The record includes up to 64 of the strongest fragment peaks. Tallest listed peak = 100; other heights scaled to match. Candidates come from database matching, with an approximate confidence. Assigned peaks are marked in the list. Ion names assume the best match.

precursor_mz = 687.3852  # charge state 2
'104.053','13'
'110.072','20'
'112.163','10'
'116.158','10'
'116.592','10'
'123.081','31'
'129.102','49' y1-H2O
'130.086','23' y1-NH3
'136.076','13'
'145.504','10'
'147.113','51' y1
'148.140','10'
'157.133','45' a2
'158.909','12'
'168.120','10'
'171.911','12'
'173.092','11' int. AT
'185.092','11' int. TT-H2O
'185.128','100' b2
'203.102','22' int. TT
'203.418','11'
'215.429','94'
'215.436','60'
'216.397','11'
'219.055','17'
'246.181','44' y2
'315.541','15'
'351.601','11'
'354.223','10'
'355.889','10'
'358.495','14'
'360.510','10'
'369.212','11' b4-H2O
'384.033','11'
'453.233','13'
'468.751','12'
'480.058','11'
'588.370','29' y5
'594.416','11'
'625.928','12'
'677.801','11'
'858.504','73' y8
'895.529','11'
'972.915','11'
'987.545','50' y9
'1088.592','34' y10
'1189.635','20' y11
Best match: IATTEGNVQTIVK
Estimated confidence: 0.99
Backbone bonds with an ion: 7 of 12; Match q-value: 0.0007; Source protein: Slr2004 protein (slr2004, P73837); Residues: 308-320

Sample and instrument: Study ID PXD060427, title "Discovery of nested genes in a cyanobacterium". The specimen is from Synechocystis sp. PCC 6803. Sample details: strain: PCC 6803 wild type; material: cells; genotype: wild type carrying rhamnose-inducible FLAG-tagged protein plasmid; medium: CD medium, high-density cultivation; time: 24 h after rhamnose induction; extract: anti-FLAG co-immunoprecipitation eluate. Digestion of the proteins employed trypsin. Acquisition was done on Q Exactive HF. Fragment m/z values are singly charged equivalents where a charge could be assigned, and as recorded otherwise.